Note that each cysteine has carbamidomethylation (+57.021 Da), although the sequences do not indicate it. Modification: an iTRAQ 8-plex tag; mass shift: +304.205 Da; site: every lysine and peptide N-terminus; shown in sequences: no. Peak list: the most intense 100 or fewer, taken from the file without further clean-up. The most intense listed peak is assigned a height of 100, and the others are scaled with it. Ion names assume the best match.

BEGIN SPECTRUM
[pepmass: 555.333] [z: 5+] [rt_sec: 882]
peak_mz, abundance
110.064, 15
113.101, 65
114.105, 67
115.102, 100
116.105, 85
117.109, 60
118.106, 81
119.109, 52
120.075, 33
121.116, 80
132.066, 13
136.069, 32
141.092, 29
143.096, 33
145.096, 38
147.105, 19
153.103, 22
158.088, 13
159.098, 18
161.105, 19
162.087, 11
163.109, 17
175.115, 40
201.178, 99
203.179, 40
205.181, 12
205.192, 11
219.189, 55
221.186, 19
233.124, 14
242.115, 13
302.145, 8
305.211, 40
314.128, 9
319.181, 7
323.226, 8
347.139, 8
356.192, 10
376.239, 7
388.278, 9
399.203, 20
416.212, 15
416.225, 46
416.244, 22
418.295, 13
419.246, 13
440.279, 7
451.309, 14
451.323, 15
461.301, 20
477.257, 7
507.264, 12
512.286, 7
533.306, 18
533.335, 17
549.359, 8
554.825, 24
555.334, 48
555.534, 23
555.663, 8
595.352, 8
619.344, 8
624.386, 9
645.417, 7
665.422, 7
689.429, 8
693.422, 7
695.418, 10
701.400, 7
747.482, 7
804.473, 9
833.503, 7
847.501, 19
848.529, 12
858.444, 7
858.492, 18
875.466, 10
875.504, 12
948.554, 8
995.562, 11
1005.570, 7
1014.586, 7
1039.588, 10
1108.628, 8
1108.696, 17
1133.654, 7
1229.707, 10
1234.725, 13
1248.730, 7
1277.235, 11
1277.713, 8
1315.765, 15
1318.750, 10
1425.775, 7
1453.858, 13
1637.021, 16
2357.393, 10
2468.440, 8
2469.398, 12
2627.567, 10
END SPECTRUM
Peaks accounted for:
  113.101 reporter
  114.105 reporter
  115.102 reporter
  116.105 reporter
  117.109 reporter
  118.106 reporter
  119.109 reporter
  121.116 reporter
  302.145 y(3)-NH3
  305.211 tag ion
  399.203 y(4)-NH3
  416.225 y(4)
  418.295 b(1)
  533.335 b(2)
  555.334 p^5
  555.534 p^5 isotope
  689.429 b(3)
  695.418 y(13)+++
  847.501 a(5)
  848.529 y(5)
  875.504 b(5)
  1005.570 y(12)-NH3++
  1108.628 y(7)
  2357.393 b(12)
Sequence: IDRGEFKPLPYKPGSR 0.90
Molecular formula: C106[13C]21H206N33[15N]3O32 | Monoisotopic mass: 2771.6214 Da | Intensity explained: 43% | Bonds covered: 7 of 15 | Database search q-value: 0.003

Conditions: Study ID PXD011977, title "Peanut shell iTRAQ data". The sample originates from Arachis hypogaea. Experimental condition: run type: fraction series; material: shell; extract: high-pH reversed-phase peptide fraction; itraq channels: mixed treatment conditions. Protein cleavage by trypsin. Instrument: TripleTOF 5600.